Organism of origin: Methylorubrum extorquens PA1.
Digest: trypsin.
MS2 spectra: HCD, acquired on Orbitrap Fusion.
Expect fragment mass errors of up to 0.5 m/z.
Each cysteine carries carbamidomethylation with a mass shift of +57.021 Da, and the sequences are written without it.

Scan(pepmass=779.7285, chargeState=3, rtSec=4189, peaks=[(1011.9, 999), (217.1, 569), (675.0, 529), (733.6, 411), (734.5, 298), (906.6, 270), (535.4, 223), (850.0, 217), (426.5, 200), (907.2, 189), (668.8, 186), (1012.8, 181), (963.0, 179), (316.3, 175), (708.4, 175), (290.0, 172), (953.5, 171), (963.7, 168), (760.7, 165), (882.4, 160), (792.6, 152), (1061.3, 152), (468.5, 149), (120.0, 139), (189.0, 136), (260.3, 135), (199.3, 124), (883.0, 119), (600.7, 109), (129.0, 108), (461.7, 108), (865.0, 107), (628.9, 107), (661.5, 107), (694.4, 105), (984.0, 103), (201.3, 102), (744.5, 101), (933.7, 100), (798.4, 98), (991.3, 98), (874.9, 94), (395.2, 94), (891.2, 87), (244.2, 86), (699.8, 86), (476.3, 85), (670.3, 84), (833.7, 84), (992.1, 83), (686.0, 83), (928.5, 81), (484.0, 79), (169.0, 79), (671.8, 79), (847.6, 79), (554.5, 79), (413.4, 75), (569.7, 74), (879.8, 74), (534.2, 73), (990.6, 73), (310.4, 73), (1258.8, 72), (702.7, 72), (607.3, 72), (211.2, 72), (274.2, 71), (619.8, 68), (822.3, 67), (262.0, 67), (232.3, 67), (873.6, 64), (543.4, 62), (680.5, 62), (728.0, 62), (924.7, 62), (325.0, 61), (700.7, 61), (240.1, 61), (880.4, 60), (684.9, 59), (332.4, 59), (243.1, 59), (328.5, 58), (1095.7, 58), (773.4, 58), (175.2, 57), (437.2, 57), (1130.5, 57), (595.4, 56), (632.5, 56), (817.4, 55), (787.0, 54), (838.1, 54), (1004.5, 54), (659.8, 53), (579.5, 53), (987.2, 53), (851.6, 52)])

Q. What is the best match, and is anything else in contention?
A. TDVPLLDRQQAFGYTQEDLK
Match probability: 0.99
Close rivals: none close

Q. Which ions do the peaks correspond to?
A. imm(F) (120.0) | a2 (189.0) | b2 (217.1) | y2 (260.3) | b3 (316.3) | b4 (413.4) | y5 (632.5) | y17+++ (675.0) | y6 (733.6) | y13++ (792.6) | y14++ (850.0) | y15++ (906.6) | y8 (953.5) | y16++ (963.0) | y17++ (1011.9) | y18++ (1061.3)

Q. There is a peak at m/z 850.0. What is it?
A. That peak, m/z 850.0, is y14++: the last 14 residues (DRQQAFGYTQEDLK), charge 2+.

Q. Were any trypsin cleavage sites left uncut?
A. After R8; 1 in total.

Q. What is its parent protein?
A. Glutamate synthase [NADPH] large chain (gltB, A0AAX3WCW4), residues 494 to 513 (shared; other genes: 1).

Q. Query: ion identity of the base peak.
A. m/z 1011.9 represents y17++, namely the last 17 residues (PLLDRQQAFGYTQEDLK), charge 2+.